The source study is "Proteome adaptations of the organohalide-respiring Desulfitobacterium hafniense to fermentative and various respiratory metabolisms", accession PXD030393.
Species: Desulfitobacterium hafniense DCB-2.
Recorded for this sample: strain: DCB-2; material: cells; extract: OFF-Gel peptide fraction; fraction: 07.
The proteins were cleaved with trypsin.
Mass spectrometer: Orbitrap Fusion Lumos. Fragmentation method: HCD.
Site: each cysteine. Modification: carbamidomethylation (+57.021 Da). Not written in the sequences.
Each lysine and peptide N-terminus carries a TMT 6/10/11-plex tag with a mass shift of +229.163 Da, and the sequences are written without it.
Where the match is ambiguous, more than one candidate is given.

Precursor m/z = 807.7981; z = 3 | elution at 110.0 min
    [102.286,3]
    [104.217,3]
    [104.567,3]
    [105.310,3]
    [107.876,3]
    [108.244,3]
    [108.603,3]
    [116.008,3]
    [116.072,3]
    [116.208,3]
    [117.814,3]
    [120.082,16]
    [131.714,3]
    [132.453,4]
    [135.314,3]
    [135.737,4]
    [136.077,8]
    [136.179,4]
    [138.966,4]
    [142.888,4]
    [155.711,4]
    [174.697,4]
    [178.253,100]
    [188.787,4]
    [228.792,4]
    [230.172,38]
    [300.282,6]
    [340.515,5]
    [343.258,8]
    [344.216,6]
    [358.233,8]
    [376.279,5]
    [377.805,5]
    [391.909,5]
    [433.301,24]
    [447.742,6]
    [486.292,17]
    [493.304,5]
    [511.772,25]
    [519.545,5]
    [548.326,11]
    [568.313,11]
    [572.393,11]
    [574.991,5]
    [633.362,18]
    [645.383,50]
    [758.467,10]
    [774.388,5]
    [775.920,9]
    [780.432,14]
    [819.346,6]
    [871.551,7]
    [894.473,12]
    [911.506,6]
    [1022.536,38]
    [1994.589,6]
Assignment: QQFFNQIAGSTVILPDGK
Reliability: 0.99
Could also be: none
Mods: only the fixed ones
Elemental formula: C105[13C]8H179N25[15N]2O31
Calculated monoisotopic mass: 2420.3469 Da
Error: +10.5 ppm
Bonds covered: 12 of 17
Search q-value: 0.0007
Organism: Desulfitobacterium hafniense
Precursor neutral mass: 2420.372 Da
Order not fixed by the main ion series: I7-V12
Fragment assignments: {"y4+": 645.383, "b6+": 1022.536, "tag ion": 230.172, "y2+": 433.301, "b3+": 633.362, "b2+": 486.292, "immonium F": 120.082, "b4+": 780.432, "b5+": 894.473, "y3+": 548.326, "y5+": 758.467, "b1+": 358.233, "y6+": 871.551, "y1+": 376.279}